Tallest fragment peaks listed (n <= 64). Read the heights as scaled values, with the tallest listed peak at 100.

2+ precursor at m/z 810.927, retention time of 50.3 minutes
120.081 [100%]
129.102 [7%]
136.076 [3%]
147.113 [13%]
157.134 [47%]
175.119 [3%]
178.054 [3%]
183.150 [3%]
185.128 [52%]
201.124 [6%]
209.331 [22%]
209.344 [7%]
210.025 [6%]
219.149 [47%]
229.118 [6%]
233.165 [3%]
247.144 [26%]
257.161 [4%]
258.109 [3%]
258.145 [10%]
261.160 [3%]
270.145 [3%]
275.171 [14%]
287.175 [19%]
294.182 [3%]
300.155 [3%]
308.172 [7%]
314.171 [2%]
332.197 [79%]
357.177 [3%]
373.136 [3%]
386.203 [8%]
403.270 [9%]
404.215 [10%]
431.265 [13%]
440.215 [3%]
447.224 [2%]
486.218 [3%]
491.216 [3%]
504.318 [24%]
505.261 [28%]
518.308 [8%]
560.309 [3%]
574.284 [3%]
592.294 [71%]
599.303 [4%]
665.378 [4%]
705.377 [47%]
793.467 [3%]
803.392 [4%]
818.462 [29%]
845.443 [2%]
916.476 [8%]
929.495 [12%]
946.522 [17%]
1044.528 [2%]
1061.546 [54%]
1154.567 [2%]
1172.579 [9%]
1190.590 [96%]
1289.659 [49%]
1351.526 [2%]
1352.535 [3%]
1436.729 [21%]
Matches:
* ALFVEDQLLSTEQK - almost certain, 99%
PTMs: none
Explained intensity: 87%
Bonds covered: 12 of 13
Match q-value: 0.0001
Precursor neutral mass: 1619.839 Da
Assigned peaks:
- F immonium, 120.08
- y1-H2O, 129.10
- y1, 147.11
- a2, 157.13
- b2, 185.13
- int LS, 201.12
- int FV-CO, 219.15
- int VE, 229.12
- int LF-CO, 233.17
- int FV, 247.14
- y2-H2O, 257.16
- int EQ, 258.11
- y2-NH3, 258.15
- int LF, 261.16
- y2, 275.17
- b3, 332.20
- int DQL, 357.18
- int EDQ, 373.14
- y3-H2O, 386.20
- a4, 403.27
- y3, 404.22
- b4, 431.27
- int EDQL, 486.22
- int FVED, 491.22
- y4, 505.26
- b5, 560.31
- y5-H2O, 574.28
- y5, 592.29
- y6, 705.38
- b7, 803.39
- y7, 818.46
- b8, 916.48
- y8-NH3, 929.50
- y8, 946.52
- y9-NH3, 1044.53
- y9, 1061.55
- y10-H2O, 1172.58
- y10, 1190.59
- y11, 1289.66
- y12, 1436.73

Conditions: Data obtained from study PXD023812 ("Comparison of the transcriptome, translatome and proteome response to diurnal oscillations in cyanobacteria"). Sample source (organism): Synechocystis sp. PCC 6803 substr. GT-I. Sample conditions: strain: PCC 6803 substrain GT-I; material: cells; medium: BG-11; setting: turbidostat photobioreactor, artificial day-night light regime, 7% CO2. Proteolysis was carried out with trypsin. Fragment spectra were generated by HCD and measured on Q Exactive HF.